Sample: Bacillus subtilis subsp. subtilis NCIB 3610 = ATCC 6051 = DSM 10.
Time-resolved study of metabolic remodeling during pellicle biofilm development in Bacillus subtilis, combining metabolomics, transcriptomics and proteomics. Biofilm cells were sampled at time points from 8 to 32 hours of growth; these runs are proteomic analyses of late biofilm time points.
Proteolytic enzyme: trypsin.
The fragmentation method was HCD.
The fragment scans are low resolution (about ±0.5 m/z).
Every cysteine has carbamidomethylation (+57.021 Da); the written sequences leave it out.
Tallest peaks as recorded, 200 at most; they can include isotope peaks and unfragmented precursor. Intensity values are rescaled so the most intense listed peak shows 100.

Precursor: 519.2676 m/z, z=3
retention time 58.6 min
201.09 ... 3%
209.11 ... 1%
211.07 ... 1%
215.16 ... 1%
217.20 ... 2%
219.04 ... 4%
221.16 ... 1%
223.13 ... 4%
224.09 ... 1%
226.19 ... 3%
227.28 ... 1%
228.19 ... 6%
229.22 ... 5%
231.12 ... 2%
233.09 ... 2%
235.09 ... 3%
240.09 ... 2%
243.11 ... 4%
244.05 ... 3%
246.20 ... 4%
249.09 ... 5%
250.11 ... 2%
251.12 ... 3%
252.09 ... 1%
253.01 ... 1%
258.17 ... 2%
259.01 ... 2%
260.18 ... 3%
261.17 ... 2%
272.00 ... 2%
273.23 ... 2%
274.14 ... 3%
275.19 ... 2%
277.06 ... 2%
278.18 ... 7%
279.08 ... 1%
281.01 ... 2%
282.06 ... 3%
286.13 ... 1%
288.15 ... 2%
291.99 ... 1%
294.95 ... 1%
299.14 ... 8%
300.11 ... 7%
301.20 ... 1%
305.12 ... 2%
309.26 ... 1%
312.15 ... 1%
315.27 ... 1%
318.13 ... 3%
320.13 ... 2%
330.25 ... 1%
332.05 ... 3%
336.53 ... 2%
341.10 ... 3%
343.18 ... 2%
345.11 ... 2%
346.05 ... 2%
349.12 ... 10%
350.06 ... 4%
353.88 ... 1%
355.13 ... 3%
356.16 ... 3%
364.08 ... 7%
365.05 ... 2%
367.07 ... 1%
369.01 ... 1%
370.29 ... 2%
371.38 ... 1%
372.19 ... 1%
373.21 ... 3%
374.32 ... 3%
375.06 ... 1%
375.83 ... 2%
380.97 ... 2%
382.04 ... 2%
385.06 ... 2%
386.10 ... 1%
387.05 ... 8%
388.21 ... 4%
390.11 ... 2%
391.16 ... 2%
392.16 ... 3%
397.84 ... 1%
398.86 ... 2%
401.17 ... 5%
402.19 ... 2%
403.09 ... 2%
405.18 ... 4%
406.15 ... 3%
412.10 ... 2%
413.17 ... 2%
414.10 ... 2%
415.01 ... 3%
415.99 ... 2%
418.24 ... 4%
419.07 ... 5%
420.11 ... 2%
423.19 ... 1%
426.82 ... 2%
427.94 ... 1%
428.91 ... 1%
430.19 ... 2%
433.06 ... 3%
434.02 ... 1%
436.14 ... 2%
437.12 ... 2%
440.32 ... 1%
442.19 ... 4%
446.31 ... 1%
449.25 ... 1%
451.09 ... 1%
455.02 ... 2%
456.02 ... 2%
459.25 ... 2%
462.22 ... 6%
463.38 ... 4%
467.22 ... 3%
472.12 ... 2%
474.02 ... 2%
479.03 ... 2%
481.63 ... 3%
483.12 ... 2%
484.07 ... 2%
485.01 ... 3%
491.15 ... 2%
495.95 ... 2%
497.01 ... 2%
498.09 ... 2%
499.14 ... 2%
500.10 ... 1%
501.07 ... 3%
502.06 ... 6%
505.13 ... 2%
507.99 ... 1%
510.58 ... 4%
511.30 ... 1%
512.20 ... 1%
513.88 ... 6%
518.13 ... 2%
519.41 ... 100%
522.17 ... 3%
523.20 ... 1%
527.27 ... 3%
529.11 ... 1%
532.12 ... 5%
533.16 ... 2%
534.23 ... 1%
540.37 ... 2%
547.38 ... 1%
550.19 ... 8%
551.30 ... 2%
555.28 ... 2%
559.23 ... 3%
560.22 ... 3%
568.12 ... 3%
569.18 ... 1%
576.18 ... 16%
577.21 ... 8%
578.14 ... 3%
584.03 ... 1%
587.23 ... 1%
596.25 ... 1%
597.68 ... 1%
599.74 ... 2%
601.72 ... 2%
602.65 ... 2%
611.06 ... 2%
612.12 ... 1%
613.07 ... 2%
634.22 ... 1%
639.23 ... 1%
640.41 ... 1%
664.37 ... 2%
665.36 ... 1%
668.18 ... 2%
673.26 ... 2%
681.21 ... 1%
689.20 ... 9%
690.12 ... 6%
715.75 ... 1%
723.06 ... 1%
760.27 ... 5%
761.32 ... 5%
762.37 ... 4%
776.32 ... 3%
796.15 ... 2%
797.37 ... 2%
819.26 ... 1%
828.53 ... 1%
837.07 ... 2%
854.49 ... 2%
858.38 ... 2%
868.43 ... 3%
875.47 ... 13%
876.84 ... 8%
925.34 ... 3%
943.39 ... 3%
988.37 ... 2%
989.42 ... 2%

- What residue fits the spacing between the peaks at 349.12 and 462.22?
  Difference 113.10, in line with leucine or isoleucine (L/I) (residue mass 113.08).

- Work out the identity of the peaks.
  278.18 y2+
318.13 b3+
349.12 y3+
405.18 b4+
462.22 y4+
550.19 b5-H2O+
551.30 b5-H2O+ M+1
568.12 b5+
576.18 y5+
681.21 b6+
689.20 y6+
760.27 y7+
875.47 y8+

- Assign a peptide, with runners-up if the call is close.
  #1 SVMSYIDAINLAMK	very high, 99%